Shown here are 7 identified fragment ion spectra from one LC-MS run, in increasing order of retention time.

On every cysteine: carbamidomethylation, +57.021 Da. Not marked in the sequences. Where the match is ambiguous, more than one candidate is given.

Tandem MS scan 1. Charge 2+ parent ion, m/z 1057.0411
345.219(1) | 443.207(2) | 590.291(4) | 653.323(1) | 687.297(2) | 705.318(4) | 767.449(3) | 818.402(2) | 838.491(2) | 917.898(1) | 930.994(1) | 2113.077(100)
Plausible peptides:
1) FSQNIDLSQGNAASVHVLGR | strong
Molecular formula: C90H145N29O30
Source protein: Vacuolar membrane protease (PFF1, P38244)
Marked peaks: b5 at 590.291; b6 at 705.318; y7 at 767.449; b7 at 818.402; y8 at 838.491; parent at 2113.077

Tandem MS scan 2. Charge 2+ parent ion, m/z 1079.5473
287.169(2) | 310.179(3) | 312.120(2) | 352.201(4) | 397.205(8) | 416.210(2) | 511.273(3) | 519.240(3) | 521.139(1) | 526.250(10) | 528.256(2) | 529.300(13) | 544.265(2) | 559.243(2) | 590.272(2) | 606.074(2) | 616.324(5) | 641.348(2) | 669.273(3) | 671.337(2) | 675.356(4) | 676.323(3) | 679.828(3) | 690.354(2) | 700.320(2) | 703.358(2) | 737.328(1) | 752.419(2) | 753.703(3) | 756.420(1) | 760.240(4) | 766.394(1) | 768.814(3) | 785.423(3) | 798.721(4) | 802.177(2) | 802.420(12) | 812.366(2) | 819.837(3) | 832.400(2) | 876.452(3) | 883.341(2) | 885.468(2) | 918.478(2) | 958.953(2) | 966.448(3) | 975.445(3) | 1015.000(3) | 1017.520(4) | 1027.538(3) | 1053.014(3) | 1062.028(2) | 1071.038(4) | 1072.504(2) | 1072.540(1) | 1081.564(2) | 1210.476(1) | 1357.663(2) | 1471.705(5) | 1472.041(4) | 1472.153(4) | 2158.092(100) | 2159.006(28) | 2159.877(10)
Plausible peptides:
1) IISSQSSVQSNTSSILESYK | very strong
Molecular formula: C91H152N24O36
Source protein: Glutamine sensor PIB2 (PIB2, P53191)
Marked peaks: y2 at 310.179; y3 at 397.205; internal-ISSQ at 416.210; y4 at 526.250; b5 at 529.300; b6 at 616.324; b7 at 703.358; y6 at 752.419; b8 at 802.420; y18^2 at 966.448; b10 at 1017.520; y9 at 1027.538; parent-NH3^2 at 1071.038; parent at 2158.092

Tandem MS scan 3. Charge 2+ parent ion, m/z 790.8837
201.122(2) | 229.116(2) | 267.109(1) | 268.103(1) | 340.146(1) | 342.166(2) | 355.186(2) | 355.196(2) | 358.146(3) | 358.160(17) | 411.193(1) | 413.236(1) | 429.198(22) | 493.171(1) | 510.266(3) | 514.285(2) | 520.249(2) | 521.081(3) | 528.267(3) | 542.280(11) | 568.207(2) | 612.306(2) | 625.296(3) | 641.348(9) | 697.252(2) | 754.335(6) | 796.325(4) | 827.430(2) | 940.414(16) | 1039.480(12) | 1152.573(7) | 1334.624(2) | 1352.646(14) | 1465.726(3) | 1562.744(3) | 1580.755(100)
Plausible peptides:
1) DIEAIVWEDHEPK | very strong
Molecular formula: C71H105N17O24
Source protein: Arginine permease CAN1 (CAN1, P04817)
Marked peaks: a2 at 201.122; b2 at 229.116; internal-HE at 267.109; b3-H2O at 340.146; y3-H2O at 355.196; b3 at 358.160; internal-EAIV at 413.236; b4 at 429.198; y4 at 510.266; a5 at 514.285; y8^2 at 520.249; b5 at 542.280; y10^2 at 612.306; y5 at 625.296; b6 at 641.348; y6 at 754.335; b7 at 827.430; y7 at 940.414; y8 at 1039.480; y9 at 1152.573; y11-H2O at 1334.624; y11 at 1352.646; y12 at 1465.726; parent at 1580.755

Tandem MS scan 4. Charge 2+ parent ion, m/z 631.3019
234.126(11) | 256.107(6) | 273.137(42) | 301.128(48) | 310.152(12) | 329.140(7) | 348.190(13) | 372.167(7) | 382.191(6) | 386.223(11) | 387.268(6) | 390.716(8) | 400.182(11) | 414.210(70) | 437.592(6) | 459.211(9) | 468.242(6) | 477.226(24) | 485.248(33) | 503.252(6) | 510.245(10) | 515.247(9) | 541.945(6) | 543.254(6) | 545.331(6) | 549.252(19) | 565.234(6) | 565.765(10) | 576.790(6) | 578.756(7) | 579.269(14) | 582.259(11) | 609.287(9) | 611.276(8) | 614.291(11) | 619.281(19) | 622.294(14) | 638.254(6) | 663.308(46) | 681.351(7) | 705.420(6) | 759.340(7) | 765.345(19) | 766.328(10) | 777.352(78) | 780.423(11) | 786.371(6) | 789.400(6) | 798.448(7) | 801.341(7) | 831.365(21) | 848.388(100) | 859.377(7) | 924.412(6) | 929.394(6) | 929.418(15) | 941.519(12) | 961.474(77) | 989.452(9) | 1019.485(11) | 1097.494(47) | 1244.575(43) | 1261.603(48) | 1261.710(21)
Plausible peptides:
1) NWLANWENSK | very strong
Molecular formula: C57H80N16O17
Source protein: Replication factor C subunit 1 (RFC1, P38630)
Marked peaks: a2 at 273.137; b2 at 301.128; y3 at 348.190; internal-ANW at 372.167; a3 at 386.223; b3 at 414.210; y4-H2O at 459.211; y4 at 477.226; b4 at 485.248; y9-NH3^2 at 565.765; b5-NH3 at 582.259; parent-H2O^2 at 622.294; y5 at 663.308; y6-H2O at 759.340; y6 at 777.352; y7-NH3 at 831.365; y7 at 848.388; y8 at 961.474; b9-H2O at 1097.494

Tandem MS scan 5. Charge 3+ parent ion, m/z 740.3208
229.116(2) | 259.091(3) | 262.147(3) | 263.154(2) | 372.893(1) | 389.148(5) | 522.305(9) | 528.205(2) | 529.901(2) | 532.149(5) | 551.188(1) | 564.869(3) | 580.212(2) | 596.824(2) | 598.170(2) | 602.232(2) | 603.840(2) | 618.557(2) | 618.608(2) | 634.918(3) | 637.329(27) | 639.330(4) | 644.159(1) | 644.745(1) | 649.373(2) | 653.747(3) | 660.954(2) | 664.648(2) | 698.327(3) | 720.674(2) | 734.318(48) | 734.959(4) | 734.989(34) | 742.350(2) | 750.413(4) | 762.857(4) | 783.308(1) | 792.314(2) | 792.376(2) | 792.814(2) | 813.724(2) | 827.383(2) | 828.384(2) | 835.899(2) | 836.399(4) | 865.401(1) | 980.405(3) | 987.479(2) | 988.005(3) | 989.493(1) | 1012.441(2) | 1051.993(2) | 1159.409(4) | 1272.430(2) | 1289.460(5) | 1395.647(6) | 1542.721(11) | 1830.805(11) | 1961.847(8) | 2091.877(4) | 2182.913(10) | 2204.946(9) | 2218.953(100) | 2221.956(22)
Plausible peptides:
1) QEMCQFHTDEYIDFLSR | very strong
Molecular formula: C96H139N25O32S2
Source protein: Histone deacetylase RPD3 (RPD3, P32561)
Marked peaks: y2 at 262.147; b3 at 389.148; y4 at 522.305; b4-NH3 at 532.149; b9-H2O^2 at 580.212; y5 at 637.329; b10-H2O^2 at 644.745; b10^2 at 653.747; y11^2 at 698.327; parent-H2O^3 at 734.318; y6 at 750.413; y12-H2O^2 at 762.857; b12-NH3^2 at 783.308; y13-NH3^2 at 827.383; y13^2 at 835.899; y13^2 iso1 at 836.399; b10-NH3 at 1289.460; y11 at 1395.647; y12 at 1542.721; y14 at 1830.805; y15 at 1961.847; parent at 2218.953

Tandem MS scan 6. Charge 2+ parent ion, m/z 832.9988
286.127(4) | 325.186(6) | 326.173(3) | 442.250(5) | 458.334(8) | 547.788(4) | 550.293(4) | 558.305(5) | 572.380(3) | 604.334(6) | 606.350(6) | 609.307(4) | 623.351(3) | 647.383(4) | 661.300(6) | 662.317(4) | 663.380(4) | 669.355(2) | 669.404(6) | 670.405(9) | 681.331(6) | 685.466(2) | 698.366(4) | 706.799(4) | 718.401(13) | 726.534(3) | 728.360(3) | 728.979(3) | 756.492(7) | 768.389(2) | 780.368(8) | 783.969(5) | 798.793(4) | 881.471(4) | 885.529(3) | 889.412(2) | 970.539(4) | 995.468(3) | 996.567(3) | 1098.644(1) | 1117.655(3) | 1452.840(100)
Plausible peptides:
1) VIPQLTQEAINVIVK | strong
Molecular formula: C76H133N19O22
Source protein: DNA replication licensing factor MCM3 (MCM3, P24279)
Marked peaks: y4 at 458.334; y5 at 572.380; y12-H2O^2 at 669.404; y6 at 685.466; y13-NH3^2 at 718.401; y7 at 756.492; y8 at 885.529; y9-NH3 at 996.567; y13 at 1452.840

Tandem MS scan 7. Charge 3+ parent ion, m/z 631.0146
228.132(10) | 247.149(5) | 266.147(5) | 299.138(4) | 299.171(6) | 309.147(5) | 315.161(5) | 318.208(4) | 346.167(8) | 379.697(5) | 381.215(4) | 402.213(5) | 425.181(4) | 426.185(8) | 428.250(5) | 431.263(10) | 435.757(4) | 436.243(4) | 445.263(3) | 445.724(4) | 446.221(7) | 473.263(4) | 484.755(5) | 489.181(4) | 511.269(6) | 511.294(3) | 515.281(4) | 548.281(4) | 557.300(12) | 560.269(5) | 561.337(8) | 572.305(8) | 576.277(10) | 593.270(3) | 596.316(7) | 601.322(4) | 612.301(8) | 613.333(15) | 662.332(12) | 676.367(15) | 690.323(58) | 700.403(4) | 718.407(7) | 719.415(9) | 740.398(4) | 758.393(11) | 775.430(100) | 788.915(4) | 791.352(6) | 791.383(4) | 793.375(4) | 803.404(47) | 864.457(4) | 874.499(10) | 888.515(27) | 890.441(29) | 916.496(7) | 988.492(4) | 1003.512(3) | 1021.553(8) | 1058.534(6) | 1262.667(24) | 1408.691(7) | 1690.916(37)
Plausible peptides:
1) VTPPAFYNIIGSSINIGK | strong
Molecular formula: C88H139N21O25
Source protein: Alpha-1,2-mannosyltransferase MNN5 (MNN5, P46982)
Marked peaks: internal-PPA at 266.147; internal-FYN at 425.181; internal-SINI at 428.250; y4 at 431.263; y9-H2O^2 at 435.757; y9-NH3^2 at 436.243; internal-PPAFY at 576.277; internal-PAFYN at 593.270; b6 at 613.333; internal-PPAFYN at 690.323; y7-H2O at 700.403; y7 at 718.407; y14-NH3^2 at 740.398; b7-H2O at 758.393; y8 at 775.430; y15-NH3^2 at 788.915; y9 at 888.515; b8 at 890.441; y16 at 1690.916

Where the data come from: Sample origin: Saccharomyces cerevisiae. Vacuoles were isolated from wild-type and vps35 deletion Saccharomyces cerevisiae grown to stationary phase and analysed by label-free proteomics. The aim was to identify retromer cargoes that accumulate in vacuoles when the retromer subunit Vps35 is missing. Sample conditions: strain: BY4741; material: isolated vacuoles; genotype: vps35 deletion; time: stationary phase. The protease here was trypsin. The instrument was timsTOF Pro.